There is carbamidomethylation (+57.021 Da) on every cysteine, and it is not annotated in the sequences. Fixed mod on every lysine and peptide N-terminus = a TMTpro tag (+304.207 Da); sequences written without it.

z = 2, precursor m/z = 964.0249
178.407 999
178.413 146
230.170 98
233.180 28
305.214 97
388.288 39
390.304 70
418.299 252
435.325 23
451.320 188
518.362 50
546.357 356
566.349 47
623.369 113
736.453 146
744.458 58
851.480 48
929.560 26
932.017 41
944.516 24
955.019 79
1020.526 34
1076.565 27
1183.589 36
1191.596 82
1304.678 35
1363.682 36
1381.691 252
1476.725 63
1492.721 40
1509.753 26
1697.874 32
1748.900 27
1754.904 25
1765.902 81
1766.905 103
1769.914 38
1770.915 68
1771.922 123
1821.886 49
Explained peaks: y1 451.320, y2 566.349, y3 623.369, y4 736.453, y5 851.480, y7 1183.589, y9 1381.691, y10 1509.753, b1 418.299, b2 546.357, b4 744.458, b6 1076.565, b7 1191.596, b8 1304.678, b10 1476.725, y9-H2O 1363.682, y10-NH3 1492.721, b5-H2O 944.516, a1 390.304, a2 518.362, precursor-H2O(2+) 955.019, whole tag 305.214
Potential peptides: {"LQPTW[Dioxidation]NDLGDK": "90%"}
Monoisotopic mass: 1926.0344 Da
Matched intensity: 52%
Protein match: Thioredoxin domain-containing protein 5 (TXNDC5, Q8NBS9)
Protein positions: 95-105
Observed mass: 1926.035 Da
Order not fixed by the main ion series: P3-T4, W5-N6

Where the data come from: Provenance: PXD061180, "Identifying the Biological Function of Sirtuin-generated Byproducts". This sample is of Homo sapiens origin. Sample details: strain: HCT116; material: cell lysate; extract: soluble fraction after 48-58 °C heat gradient; multiplexed treatments: water control, O-acetyl-ADP-ribose, ADP-ribose, nicotinamide, NAD, AMP (1 mM each). Protein digestion was performed with trypsin. Instrument: Orbitrap Fusion Lumos (fragmentation by HCD).